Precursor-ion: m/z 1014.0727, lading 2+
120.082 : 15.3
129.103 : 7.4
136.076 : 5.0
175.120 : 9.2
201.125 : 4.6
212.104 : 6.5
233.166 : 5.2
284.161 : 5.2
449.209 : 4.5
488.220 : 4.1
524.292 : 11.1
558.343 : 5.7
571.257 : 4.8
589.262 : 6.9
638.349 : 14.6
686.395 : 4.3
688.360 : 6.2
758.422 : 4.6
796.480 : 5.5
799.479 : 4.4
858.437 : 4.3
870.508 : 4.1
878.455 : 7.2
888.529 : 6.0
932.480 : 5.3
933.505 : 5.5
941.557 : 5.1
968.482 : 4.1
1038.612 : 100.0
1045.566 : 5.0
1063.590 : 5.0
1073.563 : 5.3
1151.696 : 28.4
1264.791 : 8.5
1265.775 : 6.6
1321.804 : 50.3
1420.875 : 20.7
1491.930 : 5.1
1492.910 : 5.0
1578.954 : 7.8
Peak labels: 175.120 = y1+ +R, 558.343 = y5+, 686.395 = y6+ +Q, 799.479 = y7+ +L, 870.508 = y8+ +A, 941.557 = y9+ +A, 1038.612 = y10+ +P, 1151.696 = y11+ +L, 1264.791 = y12+ +L, 1321.804 = y13+ +G, 1420.875 = y14+ +V, 1491.930 = y15+ +A, 1578.954 = y16+ +S, 449.209 = b4+, 284.161 = b3-H2O+, 589.262 = b6-H2O+, 858.437 = b9-H2O+, 201.125 = SI internal
Candidates, best first:
1. TSIM(+15.99)SAVGLLPAALQGINVR, probability 99%
Modified residues: oxidation on M4 | Bonds covered: 13 of 19 | Neutral mass: 2026.131 Da

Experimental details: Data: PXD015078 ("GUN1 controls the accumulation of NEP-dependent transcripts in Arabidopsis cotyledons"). Sample source (organism): Arabidopsis thaliana. Proteolysis was carried out with trypsin. The mass spectrometer used for acquisition was Q Exactive.